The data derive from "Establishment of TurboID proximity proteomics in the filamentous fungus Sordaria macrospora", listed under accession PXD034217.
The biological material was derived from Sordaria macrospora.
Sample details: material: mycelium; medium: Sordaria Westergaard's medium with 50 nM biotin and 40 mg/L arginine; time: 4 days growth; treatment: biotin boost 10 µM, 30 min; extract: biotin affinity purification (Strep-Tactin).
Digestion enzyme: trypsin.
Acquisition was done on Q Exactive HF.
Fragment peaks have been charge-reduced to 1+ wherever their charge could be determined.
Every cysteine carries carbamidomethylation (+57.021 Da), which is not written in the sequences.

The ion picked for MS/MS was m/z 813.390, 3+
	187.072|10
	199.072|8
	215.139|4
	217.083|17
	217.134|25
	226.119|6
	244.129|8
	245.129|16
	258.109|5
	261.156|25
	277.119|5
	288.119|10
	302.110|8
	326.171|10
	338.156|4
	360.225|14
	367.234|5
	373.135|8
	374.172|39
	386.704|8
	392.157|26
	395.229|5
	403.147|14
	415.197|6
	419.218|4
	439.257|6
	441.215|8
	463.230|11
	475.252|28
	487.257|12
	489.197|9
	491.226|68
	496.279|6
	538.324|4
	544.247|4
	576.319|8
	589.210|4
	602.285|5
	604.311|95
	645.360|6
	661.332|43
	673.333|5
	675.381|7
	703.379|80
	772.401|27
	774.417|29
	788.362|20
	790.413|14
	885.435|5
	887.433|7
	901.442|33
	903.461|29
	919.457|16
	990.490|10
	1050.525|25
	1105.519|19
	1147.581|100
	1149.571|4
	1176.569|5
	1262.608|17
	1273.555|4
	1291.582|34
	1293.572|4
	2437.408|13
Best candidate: (fo)-HPEVLVSEADADPFEIWDVNK
Probability: 0.85
Molecular formula: C110H160N26O37 | Calculated mass: 2437.1438 Da | Share of listed intensity explained: 90% | Bond coverage: 17 of 20 | Protein: Uncharacterized protein (SMACR_06411, A0A8S8ZEP7) | Residues: 327-347 | Species: Sordaria macrospora | Order taken from the database: H1-E3, N20-K21
Ions assigned:
1147.581: y9
604.311: b5
703.379: b6
491.226: b4
661.332: y5
374.172: internal-PFE
1291.582: b12
901.442: b8-H2O
774.417: y6
903.461: y7
475.252: y4
772.401: b7-H2O
392.157: b3
1050.525: y8
261.156: y2
217.134: internal-PF-CO
788.362: internal-PFEIWD
1105.519: b10
217.083: internal-SE
1262.608: y10
919.457: b8
245.129: internal-PF
403.147: internal-SEAD
360.225: y3
790.413: b7
487.257: internal-PFEI
463.230: a4
326.171: internal-PEV
288.119: internal-SEA
990.490: b9
187.072: internal-AD
489.197: internal-DPFE
373.135: internal-ADAD
576.319: a5
199.072: internal-SE-H2O
386.704: b7-H2O^2+
244.129: y2-NH3
675.381: a6
415.197: internal-IWD
439.257: internal-PEVL
673.333: internal-PFEIW
277.119: internal-FE
258.109: internal-ADA
538.324: internal-PEVLV